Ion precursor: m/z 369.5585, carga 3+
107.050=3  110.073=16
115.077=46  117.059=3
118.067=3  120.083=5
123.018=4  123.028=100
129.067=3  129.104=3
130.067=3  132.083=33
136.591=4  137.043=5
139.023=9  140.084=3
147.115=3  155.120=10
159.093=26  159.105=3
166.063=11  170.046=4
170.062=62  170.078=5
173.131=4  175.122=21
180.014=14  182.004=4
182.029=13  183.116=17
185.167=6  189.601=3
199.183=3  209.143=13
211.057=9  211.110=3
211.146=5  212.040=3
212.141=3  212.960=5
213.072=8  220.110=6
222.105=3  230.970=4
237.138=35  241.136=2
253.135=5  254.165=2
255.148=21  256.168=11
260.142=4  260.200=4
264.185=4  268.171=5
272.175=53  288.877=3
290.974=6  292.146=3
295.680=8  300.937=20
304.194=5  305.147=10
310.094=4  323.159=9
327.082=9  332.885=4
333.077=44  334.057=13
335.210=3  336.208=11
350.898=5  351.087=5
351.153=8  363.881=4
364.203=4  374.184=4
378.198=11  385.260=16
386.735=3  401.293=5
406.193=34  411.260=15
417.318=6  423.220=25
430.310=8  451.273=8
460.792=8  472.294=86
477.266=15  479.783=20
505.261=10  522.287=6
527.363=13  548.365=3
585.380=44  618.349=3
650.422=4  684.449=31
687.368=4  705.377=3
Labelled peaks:
y(1)	175.122
y(2)	272.175
y(2)^2	136.591
y(3)	385.260
y(4)	472.294
y(5)	585.380
y(6)	684.449
y(7)^2	411.260
y(8)^2	460.792
b(3)	423.220
b(4)	522.287
y(2)-H2O	254.165
y(2)-NH3	255.148
precursor-NH3^3	363.881
int(VHV)	336.208
imm H	110.073
imm W	159.093
Putative peptide: WVHVLSLPR, high
Mass error: +12.6 ppm | Intensity explained: 32% | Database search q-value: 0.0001 | Measured neutral mass: 1105.654 Da

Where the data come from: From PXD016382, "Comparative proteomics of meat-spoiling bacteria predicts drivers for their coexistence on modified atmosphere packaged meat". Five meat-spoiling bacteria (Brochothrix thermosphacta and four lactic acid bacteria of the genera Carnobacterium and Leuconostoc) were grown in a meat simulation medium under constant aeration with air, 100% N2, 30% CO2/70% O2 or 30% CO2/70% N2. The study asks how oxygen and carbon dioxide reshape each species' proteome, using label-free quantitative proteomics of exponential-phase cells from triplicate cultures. Sample details: material: bacterial cells; medium: meat simulation medium; time: exponential growth phase. The protein sample was treated with trypsin for digestion. Instrument: Q Exactive HF-X (fragmentation by HCD).